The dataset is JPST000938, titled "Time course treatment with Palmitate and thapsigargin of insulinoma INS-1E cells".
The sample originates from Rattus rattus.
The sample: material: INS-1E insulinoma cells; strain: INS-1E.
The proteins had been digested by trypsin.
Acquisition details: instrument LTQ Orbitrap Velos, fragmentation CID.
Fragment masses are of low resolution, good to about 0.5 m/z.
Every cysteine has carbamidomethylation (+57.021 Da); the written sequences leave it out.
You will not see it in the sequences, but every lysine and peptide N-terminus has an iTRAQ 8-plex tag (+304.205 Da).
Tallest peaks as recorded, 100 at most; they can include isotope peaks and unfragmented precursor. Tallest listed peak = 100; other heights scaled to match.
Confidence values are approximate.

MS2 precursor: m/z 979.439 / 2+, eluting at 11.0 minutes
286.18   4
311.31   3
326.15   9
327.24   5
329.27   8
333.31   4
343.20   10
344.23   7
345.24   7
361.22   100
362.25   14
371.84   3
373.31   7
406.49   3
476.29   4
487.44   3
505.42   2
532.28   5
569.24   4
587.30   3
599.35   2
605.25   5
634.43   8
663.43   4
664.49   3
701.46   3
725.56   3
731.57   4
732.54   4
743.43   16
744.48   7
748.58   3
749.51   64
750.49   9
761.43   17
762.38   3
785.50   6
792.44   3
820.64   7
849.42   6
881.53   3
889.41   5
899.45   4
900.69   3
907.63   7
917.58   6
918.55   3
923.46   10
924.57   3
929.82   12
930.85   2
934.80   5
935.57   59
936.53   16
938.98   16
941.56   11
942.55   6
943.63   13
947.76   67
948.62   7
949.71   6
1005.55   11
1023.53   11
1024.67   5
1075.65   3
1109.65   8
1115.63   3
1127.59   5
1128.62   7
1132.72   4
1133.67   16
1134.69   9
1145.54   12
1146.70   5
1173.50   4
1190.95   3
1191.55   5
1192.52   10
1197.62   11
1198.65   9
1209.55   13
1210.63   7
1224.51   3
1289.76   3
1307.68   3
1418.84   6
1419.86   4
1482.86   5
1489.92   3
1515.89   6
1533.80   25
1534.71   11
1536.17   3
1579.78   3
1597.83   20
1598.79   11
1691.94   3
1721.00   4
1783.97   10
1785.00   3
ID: TVEDADM(ox)DREDGER 99%
PTMs: oxidation on M7
Calculated mass: 1956.8638 Da
Backbone bonds with an ion: 10 of 13
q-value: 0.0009
From protein: Anaphase-promoting complex subunit 5 (Anapc5, A1L1K3)
Position in protein: 157-170
Neutral mass: 1956.863 Da
Order not shown by the fragments: M7-D8, R9-E10, G12-E13
Peak annotations:
286.18 → y2-H2O
343.20 → y3-H2O
361.22 → y3
362.25 → y3 M+1
406.49 → b1
476.29 → y4
487.44 → b2-H2O
505.42 → b2
587.30 → y5-H2O
634.43 → b3
731.57 → b4-H2O
743.43 → y6-H2O
749.51 → b4
750.49 → b4 M+1
761.43 → y6
762.38 → y6 M+1
792.44 → a5
820.64 → b5
907.63 → a6
917.58 → b6-H2O
935.57 → b6
936.53 → b6 M+1
1005.55 → y8-H2O
1023.53 → y8
1024.67 → y8 M+1
1191.55 → y10-H2O
1192.52 → y10-NH3
1197.62 → b8
1198.65 → b8 M+1
1209.55 → y10
1210.63 → y10 M+1
1307.68 → y11-NH3
1482.86 → b10
1579.78 → b11-H2O
1597.83 → b11
1598.79 → b11 M+1
1783.97 → b13
1785.00 → b13 M+1